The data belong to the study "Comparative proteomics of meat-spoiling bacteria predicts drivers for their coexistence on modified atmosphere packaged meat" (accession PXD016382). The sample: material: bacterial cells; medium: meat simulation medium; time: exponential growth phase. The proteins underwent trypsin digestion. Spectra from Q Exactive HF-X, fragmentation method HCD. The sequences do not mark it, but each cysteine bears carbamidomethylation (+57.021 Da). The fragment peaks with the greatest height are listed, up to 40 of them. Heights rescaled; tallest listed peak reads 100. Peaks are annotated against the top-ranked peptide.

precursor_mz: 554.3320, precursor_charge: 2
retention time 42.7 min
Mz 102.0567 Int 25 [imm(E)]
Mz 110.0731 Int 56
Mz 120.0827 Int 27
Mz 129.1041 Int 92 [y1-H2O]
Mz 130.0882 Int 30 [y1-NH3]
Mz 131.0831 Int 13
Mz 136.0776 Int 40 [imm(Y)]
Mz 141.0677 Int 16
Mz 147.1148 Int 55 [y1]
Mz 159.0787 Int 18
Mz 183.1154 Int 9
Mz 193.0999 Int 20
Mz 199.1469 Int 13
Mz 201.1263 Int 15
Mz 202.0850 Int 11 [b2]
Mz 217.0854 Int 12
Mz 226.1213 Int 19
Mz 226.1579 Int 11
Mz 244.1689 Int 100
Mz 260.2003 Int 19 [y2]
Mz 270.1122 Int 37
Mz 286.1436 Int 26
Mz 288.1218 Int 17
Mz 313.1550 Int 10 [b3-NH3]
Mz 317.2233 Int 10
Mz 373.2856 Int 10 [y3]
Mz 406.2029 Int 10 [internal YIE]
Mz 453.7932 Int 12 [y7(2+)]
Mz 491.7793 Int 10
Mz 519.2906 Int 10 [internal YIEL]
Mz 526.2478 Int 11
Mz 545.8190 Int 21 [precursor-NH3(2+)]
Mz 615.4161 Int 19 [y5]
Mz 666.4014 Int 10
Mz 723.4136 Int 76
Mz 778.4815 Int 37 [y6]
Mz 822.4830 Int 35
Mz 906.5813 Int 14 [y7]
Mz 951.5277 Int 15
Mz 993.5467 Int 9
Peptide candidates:
#1 SNKYIELLK - 0.99
Mods: none
Calculated monoisotopic mass: 1106.6336 Da
Precursor error: +14.3 ppm
Share of listed intensity explained: 42%
Cleavages seen: 6 of 8
Observed mass: 1106.649 Da
Probable second peptide in the scan: ASEVGTTFGIK/2 at m/z 555.30, with b2 159.0787, b3 288.1218, y3 317.2233, y7 723.4136, y8 822.4830, y9 951.5277